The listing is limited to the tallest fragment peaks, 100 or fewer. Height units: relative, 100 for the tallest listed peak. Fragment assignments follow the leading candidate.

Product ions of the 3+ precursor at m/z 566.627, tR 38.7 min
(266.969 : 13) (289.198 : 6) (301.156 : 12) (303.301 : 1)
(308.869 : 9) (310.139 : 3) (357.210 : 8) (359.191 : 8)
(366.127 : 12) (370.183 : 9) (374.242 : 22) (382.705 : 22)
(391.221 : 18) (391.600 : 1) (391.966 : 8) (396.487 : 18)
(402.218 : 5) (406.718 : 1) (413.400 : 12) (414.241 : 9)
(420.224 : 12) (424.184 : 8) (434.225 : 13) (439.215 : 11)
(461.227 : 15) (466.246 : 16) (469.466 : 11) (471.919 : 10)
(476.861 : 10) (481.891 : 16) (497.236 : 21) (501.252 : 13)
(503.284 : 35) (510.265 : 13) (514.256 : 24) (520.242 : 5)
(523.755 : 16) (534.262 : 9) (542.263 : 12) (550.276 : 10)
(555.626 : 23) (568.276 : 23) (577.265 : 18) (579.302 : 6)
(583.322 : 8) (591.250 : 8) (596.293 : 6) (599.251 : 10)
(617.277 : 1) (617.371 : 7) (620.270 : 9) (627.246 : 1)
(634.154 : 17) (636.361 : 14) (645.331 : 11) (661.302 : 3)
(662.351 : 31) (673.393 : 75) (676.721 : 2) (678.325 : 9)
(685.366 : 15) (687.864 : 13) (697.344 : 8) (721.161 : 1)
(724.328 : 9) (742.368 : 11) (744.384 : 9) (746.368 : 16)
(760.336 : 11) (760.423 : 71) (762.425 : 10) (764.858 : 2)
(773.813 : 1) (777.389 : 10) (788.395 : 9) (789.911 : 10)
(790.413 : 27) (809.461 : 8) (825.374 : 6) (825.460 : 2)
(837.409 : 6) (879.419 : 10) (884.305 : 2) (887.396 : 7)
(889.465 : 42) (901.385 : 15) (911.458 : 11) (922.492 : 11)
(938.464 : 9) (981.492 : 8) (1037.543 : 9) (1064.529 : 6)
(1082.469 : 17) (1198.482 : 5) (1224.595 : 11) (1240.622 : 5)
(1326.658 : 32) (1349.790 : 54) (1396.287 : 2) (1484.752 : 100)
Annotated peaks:
374.242	y3
503.284	y4
673.393	y6
760.423	y7
889.465	y8
1240.622	y11
742.368	y13++
662.351	b6
938.464	b8
357.210	y3-NH3
789.911	y14-H2O++
790.413	y14-NH3++
645.331	b6-NH3
461.227	b8-NH3++
Candidate sequences:
1. TLDKGFFESGIELNK: 99%
Mods: none
Monoisotopic mass: 1696.8672 Da
Explained intensity: 27%
Bonds covered: 8 of 14
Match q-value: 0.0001
Observed mass: 1696.859 Da

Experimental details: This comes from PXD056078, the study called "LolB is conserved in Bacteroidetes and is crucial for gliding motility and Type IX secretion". The sample was sourced from Flavobacterium johnsoniae. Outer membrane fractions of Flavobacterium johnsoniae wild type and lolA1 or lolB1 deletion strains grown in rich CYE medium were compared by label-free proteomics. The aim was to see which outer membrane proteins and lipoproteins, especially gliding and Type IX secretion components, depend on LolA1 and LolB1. Protein digestion was performed with trypsin. Acquisition instrument: timsTOF Pro.